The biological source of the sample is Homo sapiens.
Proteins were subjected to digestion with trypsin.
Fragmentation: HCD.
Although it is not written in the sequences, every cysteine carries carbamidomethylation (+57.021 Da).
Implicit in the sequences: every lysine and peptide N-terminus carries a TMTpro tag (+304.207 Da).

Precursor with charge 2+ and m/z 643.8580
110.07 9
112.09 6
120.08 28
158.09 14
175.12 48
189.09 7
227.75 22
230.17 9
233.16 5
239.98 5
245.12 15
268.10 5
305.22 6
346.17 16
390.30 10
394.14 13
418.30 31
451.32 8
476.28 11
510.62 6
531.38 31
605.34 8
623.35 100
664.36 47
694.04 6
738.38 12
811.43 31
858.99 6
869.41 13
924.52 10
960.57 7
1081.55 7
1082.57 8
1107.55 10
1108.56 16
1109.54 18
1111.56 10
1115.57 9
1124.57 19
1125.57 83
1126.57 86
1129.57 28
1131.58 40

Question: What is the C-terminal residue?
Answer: Arginine (R).

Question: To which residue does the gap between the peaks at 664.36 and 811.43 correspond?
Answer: Subtraction gives 147.07, which matches the residue mass of phenylalanine (F) (147.07).

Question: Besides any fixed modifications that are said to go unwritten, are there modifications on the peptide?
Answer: No.

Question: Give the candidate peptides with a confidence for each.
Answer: LMDFLTSR, 99%

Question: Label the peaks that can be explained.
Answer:
ion	m/z
y(5)	623.35
y(1)	175.12
b(3)	664.36
b(1)	418.30
b(4)	811.43
F immonium	120.08
y(3)-NH3	346.17
y(2)-NH3	245.12
y(1)-NH3	158.09
int(MDF)	394.14
y(7)	869.41
y(6)	738.38
y(4)	476.28
a(1)	390.30
b(5)	924.52
y(5)-H2O	605.34
int(TS)	189.09
whole tag	305.22
R-NH3 immonium	112.09